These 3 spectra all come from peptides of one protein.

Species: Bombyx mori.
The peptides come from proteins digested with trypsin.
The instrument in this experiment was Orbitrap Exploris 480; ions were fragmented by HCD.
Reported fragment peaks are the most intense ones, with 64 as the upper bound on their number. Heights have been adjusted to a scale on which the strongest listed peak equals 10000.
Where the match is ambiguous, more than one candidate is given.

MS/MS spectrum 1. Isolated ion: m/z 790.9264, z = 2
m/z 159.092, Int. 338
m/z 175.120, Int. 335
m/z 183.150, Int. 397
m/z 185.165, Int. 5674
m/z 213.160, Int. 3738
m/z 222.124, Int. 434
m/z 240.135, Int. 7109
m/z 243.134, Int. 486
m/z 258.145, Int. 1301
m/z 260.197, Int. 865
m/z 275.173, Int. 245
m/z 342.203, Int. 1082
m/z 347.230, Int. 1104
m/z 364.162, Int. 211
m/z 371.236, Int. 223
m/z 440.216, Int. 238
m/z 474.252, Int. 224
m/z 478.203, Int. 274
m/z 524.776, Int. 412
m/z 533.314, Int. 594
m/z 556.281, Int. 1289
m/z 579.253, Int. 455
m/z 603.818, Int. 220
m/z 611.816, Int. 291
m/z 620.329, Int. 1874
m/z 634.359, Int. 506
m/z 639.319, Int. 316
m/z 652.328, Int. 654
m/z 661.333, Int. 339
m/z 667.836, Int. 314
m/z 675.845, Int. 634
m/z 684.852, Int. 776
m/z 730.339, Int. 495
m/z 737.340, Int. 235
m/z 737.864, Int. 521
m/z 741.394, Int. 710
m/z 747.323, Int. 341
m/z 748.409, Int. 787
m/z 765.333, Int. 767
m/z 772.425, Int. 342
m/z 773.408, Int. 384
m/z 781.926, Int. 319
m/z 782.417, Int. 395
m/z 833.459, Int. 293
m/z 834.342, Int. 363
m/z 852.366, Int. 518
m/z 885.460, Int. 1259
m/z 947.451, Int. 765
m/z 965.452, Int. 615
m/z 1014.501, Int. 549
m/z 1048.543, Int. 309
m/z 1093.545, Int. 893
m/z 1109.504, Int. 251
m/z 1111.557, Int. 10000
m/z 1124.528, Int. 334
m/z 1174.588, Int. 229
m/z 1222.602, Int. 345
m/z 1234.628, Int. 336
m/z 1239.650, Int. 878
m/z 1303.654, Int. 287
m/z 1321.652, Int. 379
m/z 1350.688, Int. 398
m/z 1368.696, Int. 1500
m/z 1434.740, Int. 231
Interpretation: VIEKPEHNTWSIK
How sure: 99%
Fragment ions:
159.092	immonium W
185.165	a2
213.160	b2
240.135	EK-H2O internal
243.134	IE internal
258.145	EK internal
260.197	y2
342.203	b3
347.230	y3
364.162	PEH internal
474.252	b8^2+
478.203	PEHN internal
524.776	b9^2+
533.314	y4
556.281	y9^2+
579.253	PEHNT internal
611.816	y10-NH3^2+
620.329	y10^2+
634.359	y5
652.328	b11-H2O^2+
661.333	b11^2+
675.845	y11-H2O^2+
684.852	y11^2+
741.394	y12^2+
765.333	PEHNTW internal
781.926	p-H2O^2+
782.417	p-NH3^2+
833.459	b7
885.460	y7
1014.501	y8
1048.543	b9
1093.545	y9-H2O
1111.557	y9
1234.628	b10
1239.650	y10
1303.654	b11-H2O
1321.652	b11
1350.688	y11-H2O
1368.696	y11
1434.740	b12

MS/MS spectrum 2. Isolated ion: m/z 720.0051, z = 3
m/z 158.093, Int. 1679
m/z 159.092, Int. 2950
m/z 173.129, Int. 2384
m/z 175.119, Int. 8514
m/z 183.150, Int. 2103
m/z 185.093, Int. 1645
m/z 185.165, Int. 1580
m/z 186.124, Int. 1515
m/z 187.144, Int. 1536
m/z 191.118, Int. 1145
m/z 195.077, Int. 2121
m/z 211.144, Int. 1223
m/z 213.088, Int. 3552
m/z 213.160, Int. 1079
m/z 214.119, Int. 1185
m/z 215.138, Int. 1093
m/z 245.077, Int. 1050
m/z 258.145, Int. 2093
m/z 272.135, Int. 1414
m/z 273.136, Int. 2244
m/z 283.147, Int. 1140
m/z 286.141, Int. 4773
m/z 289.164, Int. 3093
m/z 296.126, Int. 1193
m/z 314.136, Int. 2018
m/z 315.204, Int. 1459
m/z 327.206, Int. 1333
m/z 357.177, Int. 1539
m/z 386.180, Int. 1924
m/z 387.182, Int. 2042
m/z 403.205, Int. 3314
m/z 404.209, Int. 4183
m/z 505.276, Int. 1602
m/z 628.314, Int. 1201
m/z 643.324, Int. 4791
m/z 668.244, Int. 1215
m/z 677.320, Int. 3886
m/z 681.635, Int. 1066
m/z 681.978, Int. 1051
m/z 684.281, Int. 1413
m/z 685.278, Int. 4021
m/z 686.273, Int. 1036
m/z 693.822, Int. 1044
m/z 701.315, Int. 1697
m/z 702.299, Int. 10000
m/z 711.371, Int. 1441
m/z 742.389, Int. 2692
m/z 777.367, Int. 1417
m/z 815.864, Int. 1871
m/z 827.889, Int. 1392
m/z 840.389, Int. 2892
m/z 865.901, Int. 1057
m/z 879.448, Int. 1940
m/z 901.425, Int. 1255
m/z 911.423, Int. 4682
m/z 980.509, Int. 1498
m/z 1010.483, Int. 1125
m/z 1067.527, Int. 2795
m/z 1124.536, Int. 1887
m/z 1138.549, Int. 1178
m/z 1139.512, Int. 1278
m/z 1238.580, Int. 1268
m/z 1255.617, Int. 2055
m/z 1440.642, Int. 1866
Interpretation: DGLAFTLSDNGGVAYGDSKDR
How sure: 99%
Fragment ions:
158.093	y1-NH3
175.119	y1
214.119	GGV internal
258.145	a3
272.135	y2-H2O
286.141	b3
357.177	b4
505.276	y4
677.320	y6
777.367	y15^2+
827.889	y16^2+
840.389	y7
901.425	y17^2+
911.423	y8
1010.483	y9
1067.527	y10
1124.536	y11
1238.580	y12
1440.642	y14

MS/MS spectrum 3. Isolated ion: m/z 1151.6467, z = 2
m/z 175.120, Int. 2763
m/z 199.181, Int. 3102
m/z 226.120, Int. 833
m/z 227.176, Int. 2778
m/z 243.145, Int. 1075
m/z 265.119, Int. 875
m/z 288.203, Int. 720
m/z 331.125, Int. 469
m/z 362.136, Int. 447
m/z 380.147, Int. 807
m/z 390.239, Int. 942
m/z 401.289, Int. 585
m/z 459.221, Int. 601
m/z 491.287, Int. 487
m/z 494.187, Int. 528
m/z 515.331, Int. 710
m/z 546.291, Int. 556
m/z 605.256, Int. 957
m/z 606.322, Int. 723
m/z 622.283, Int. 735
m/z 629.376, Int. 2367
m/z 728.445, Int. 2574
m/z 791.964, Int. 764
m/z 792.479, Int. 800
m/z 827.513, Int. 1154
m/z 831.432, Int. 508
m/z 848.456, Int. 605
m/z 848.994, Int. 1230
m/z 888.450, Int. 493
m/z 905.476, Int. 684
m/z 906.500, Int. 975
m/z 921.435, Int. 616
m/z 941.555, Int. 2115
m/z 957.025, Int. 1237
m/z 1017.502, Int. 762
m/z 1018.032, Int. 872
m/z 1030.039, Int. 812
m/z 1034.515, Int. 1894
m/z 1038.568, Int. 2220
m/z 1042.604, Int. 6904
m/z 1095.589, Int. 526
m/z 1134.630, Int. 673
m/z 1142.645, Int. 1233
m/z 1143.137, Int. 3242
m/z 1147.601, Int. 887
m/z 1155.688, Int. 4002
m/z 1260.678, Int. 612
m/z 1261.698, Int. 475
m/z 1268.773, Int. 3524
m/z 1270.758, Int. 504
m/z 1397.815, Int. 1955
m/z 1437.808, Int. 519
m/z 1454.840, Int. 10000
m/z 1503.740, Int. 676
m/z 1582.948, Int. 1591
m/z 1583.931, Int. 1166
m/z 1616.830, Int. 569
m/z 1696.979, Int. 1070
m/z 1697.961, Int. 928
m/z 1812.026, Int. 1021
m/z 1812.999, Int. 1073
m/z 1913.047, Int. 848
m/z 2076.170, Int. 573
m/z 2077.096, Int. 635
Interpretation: LIYTDNKGELITNVVNNLIR
How sure: 99%
Fragment ions:
175.120	y1
199.181	a2
227.176	b2
243.145	NK internal
265.119	YT internal
288.203	y2
331.125	TDN internal
362.136	YTD-H2O internal
380.147	YTD internal
390.239	b3
401.289	y3
459.221	TDNK internal
491.287	b4
494.187	YTDN internal
515.331	y4
606.322	b5
629.376	y5
728.445	y6
791.964	y14^2+
827.513	y7
831.432	b7-NH3
848.456	b7
848.994	y15^2+
888.450	b8-NH3
905.476	b8
906.500	y16^2+
941.555	y8
957.025	y17^2+
1017.502	b9-NH3
1030.039	y18-NH3^2+
1034.515	b9
1038.568	y18^2+
1042.604	y9
1142.645	p-H2O^2+
1143.137	p-NH3^2+
1147.601	b10
1155.688	y10
1260.678	b11
1268.773	y11
1397.815	y12
1437.808	y13-NH3
1454.840	y13
1582.948	y14
1696.979	y15
1913.047	y17

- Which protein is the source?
  Uncharacterized protein (101746510, A0A8R2DMK0).

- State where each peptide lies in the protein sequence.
  LIYTDNKGELITNVVNNLIR (49-68), DGLAFTLSDNGGVAYGDSKDR (114-134), VIEKPEHNTWSIK (237-249).

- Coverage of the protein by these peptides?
  A total of 54 of 251 residues (22%).